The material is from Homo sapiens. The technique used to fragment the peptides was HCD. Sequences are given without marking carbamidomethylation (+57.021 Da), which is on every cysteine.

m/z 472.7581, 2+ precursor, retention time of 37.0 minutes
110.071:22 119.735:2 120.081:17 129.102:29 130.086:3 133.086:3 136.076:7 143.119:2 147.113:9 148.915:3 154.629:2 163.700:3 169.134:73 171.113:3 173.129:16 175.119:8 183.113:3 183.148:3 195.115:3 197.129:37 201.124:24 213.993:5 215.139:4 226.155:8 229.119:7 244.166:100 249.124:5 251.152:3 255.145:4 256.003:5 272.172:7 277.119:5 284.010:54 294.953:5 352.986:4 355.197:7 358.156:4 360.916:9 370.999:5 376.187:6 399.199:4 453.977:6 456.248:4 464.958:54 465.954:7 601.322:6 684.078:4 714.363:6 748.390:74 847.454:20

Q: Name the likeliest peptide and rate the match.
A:
* PVFEVEPK (prob. 99%)

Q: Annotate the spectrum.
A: y1 147.113 | y2 244.166 | y5 601.322 | y6 748.390 | y7 847.454 | b2 197.129 | y1-H2O 129.102 | y1-NH3 130.086 | y2-H2O 226.155 | y3-H2O 355.197 | a2 169.134 | int. EV-CO 201.124 | int. EV 229.119 | int. FE-CO 249.124 | int. FE 277.119 | int. VFE 376.187 | immonium F 120.081